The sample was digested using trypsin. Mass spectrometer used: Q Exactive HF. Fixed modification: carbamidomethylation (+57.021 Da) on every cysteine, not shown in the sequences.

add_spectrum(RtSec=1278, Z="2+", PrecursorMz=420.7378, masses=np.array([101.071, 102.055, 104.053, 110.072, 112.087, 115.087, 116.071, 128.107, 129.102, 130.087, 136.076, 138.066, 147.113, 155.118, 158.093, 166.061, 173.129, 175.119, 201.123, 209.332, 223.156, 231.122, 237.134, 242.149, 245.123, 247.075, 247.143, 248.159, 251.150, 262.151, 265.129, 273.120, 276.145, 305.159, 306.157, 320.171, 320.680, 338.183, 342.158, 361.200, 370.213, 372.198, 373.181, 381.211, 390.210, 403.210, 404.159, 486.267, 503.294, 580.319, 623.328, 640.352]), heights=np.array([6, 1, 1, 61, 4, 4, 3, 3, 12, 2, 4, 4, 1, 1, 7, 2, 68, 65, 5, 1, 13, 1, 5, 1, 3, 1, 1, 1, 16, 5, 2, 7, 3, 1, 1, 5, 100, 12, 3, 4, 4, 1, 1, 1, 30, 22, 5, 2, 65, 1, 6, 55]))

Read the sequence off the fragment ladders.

The precursor m/z of 420.7378 at charge 2+ translates to a neutral mass of 839.461 Da.

y ladder (C-terminus first), start = water + proton (19.018):
y1 175.119: +156.101 = R
y2 262.151: +87.032 = S
y3 390.210: +128.059 = Q
y4 503.294: +113.084 = L/I
y5 640.352: +137.058 = H
What is left from the last y ion to MH+: 200.12 = possibly L/I + S, or T + V

Reading the b ions from the N-terminus, with a proton (1.007) as the start:
b2 201.123: +200.116 = possibly L/I + S, or T + V
b3 338.183: +137.060 = H

Reading, N- to C-terminus: [200.116 Da]HLQSR (unresolved stretches are given as masses). Each L may be isoleucine.

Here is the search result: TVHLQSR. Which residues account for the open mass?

200.116: TV, 200.116 by calculation
Calculated mass 839.461 Da; observed 839.461 Da.

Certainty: high, 99%
Matched peaks:
320.680,y5++
173.129,a2
503.294,y4
175.119,y1
110.072,imm(H)
640.352,y5
390.210,y3
251.150,internal HL
223.156,internal HL-CO
338.183,b3
158.093,y1-NH3
101.071,imm(Q)
623.328,y5-NH3
201.123,b2
237.134,internal VH
262.151,y2
320.171,b3-H2O
370.213,y6++
112.087,imm(R-NH3)
245.123,y2-NH3
486.267,y4-NH3
372.198,y3-H2O
373.181,y3-NH3
242.149,internal LQ